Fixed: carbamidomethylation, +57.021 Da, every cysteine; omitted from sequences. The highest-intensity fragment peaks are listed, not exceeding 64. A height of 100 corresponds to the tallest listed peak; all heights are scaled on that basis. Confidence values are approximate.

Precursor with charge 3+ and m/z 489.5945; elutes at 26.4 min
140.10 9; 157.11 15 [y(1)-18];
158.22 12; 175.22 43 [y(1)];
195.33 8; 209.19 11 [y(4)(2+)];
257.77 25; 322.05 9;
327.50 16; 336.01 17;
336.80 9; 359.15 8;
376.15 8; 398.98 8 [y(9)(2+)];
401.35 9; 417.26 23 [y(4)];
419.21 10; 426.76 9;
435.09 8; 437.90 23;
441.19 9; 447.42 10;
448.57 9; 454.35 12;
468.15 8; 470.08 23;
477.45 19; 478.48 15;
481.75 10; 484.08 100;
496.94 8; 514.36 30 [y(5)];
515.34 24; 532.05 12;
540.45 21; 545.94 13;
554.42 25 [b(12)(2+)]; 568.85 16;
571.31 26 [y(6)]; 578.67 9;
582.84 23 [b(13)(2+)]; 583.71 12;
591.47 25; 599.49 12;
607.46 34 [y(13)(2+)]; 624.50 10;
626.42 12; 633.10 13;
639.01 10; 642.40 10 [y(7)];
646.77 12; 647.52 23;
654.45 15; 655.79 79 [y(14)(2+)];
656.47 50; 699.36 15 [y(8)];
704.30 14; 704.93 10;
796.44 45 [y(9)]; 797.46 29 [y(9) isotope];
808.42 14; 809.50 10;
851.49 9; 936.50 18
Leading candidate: RPGGFRPGAGPGGQR (99%)
PTMs: none
Chemical formula: C62H99N25O17
Error: -2.3 ppm
Intensity explained: 35%
Bonds covered: 11 of 14
Measured neutral mass: 1465.762 Da

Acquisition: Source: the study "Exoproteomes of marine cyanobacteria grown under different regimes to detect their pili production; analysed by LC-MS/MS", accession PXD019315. The sample was obtained from Synechococcus sp. Conditions of this sample: strain: WH7803; genotype: wild type; medium: ASW medium. Enzyme: trypsin. Instrument: Orbitrap Fusion, HCD. The fragment scans are low resolution (about ±0.5 m/z).